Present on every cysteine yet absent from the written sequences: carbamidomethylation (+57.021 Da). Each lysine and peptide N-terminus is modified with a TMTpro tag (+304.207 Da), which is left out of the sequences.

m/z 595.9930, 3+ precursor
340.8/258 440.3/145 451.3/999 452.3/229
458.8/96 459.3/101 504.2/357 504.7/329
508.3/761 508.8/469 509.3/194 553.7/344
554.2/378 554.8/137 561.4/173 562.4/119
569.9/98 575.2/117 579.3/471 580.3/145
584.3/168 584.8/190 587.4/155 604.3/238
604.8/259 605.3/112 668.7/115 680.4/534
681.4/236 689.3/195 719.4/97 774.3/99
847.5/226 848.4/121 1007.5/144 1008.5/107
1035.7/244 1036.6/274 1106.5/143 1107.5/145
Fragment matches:
mz,ion
451.3,y1
680.4,y3
579.3,y2
554.2,b7^2
504.2,b6^2
340.8,y3^2
604.3,b3 or b8^2
681.4,y3 isotope
452.3,y1 isotope
847.5,b5
561.4,y2-18
580.3,y2 isotope
1007.5,b6
1106.5,b7
848.4,b5 isotope
1008.5,b6 isotope
719.4,b4
Call: ADLDQCVTQK (prob. 99%)
Modifications: only the fixed ones | Calculated mass: 1784.9588 Da | Explained intensity: 50% | Species: Streptomyces formicae | Residues the ladder does not order: A1-D4

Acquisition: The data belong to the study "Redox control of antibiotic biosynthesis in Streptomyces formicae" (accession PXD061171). The sample is from Streptomyces formicae. Conditions of this sample: material: whole-cell biomass; medium: SFM agar; time: 5 days growth. Cleavage enzyme: trypsin. MS2 spectra: CID, acquired on Orbitrap Eclipse. Fragment masses are of low resolution, good to about 0.5 m/z.